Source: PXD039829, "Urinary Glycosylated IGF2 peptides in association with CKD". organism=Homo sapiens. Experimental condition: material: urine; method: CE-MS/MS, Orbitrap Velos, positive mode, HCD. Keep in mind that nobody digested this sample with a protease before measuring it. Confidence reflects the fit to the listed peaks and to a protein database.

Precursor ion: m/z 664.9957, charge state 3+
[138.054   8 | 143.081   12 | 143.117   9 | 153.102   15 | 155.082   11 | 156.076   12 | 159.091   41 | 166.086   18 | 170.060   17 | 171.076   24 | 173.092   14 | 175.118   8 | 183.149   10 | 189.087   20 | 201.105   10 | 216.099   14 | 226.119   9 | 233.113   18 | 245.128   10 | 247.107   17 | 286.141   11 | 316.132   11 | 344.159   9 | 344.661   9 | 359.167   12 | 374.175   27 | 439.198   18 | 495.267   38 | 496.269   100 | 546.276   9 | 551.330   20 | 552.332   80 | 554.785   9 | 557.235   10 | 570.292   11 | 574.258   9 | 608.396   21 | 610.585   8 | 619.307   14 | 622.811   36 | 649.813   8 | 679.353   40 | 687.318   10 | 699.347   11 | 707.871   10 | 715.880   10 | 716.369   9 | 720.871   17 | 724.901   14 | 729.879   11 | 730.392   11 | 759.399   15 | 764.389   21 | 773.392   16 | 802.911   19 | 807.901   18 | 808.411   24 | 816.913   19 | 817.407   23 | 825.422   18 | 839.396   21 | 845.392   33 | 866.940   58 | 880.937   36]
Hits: {"SRDTINRWSAGLTSSQVD": "90%"}
Modifications: none; Molecular formula: C82H133N27O31; Mass error: -0.4 ppm; Intensity explained: 24%; Bonds covered: 7 of 17; Taxon: Homo sapiens
Peak identities:
mz,ion
233.113,y(2)
359.167,b(3)
622.811,b(11)++
679.353,b(12)++
729.879,b(13)++
773.392,b(14)++
816.913,b(15)++
880.937,b(16)++
720.871,b(13)-H2O++
764.389,b(14)-H2O++
807.901,b(15)-H2O++
216.099,internal-SAG
159.091,imm(W)